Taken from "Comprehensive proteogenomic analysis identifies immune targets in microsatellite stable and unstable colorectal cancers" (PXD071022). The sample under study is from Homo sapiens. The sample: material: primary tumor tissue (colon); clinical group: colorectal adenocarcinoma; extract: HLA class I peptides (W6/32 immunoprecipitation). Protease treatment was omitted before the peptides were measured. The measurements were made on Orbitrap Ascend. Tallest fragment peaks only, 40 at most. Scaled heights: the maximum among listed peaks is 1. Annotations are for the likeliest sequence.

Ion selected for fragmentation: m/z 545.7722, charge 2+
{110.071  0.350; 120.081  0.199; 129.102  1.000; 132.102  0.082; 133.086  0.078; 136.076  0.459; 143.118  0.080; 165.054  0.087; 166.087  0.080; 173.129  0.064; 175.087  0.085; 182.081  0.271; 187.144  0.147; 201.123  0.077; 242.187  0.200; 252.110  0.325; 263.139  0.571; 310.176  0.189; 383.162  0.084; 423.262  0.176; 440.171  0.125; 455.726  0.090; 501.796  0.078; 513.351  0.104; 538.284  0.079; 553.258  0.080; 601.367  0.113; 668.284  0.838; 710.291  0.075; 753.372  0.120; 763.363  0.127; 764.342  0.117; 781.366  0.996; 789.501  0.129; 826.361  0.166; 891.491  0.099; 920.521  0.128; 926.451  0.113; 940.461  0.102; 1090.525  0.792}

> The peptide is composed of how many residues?
Number of residues: 9.

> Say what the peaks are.
ion	m/z
y1	182.081
y2	310.176
y3	423.262
y4	538.284
b2	252.110
b4	440.171
b5	553.258
b6	668.284
b7	781.366
b7-H2O	763.363
b7-NH3	764.342
a7	753.372
internal-LK	242.187
immonium H	110.071
immonium Y	136.076

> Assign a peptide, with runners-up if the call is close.
HNGMIDLKY [almost certain]

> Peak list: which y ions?
y1, y2, y3 and y4.

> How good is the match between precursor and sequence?
Referenced to the computed m/z of 545.7711, the error is +2.0 ppm.

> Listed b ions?
b2, b4, b5, b6 and b7.

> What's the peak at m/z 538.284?
Peak at m/z 538.284, assigned y4: the last 4 residues (DLKY), charge 1+.